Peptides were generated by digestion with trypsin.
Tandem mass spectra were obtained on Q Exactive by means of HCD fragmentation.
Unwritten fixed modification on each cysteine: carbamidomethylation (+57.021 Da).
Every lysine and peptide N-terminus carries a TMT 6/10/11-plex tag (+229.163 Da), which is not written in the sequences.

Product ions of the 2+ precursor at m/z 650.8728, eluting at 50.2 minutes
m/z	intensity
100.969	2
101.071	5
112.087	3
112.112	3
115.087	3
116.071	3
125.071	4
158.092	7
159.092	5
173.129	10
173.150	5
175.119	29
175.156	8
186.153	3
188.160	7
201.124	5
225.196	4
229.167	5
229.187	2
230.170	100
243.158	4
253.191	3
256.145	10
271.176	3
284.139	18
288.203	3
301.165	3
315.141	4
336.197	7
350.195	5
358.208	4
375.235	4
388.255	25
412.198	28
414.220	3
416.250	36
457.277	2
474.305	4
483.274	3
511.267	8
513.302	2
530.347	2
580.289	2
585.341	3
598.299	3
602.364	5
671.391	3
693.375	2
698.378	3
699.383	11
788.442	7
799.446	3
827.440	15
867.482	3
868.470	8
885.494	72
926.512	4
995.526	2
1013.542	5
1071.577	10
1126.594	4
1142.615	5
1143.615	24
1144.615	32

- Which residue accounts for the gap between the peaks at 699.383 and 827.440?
  The gap is 128.057, which matches glutamine (Q), residue mass 128.059.

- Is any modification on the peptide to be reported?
  No, none to report.

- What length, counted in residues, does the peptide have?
  Number of residues: 8.

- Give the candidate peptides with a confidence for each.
  WPWQVSLR
Confidence in the match: 0.99
Other candidates: none in contention

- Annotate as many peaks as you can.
  immonium Q (101.07), immonium R-NH3 (112.09), y1-NH3 (158.09), immonium W (159.09), int(SL-CO) (173.13), y1 (175.12), int(SL) (201.12), cleaved tag (230.17), int(PW-CO) (256.15), y2-NH3 (271.18), int(PW) (284.14), y2 (288.20), y3-NH3 (358.21), y3 (375.24), a1 (388.26), int(PWQ) (412.20), b1 (416.25), y4-NH3 (457.28), y4 (474.31), int(PWQV) (511.27), b2 (513.30), y5-NH3 (585.34), int(PWQVS) (598.30), y5 (602.36), a3 (671.39), b3 (699.38), y6 (788.44), a4 (799.45), b4 (827.44), y7-H2O (867.48), y7-NH3 (868.47), y7 (885.49), b5 (926.51), b6-H2O (995.53), b6 (1013.54)

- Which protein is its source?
  Tryptase beta-2 (TPSB2, P20231), residues 42 to 49; it is shared, with other genes numbering 8.

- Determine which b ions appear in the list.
  b1, b2, b3, b4, b5 and b6.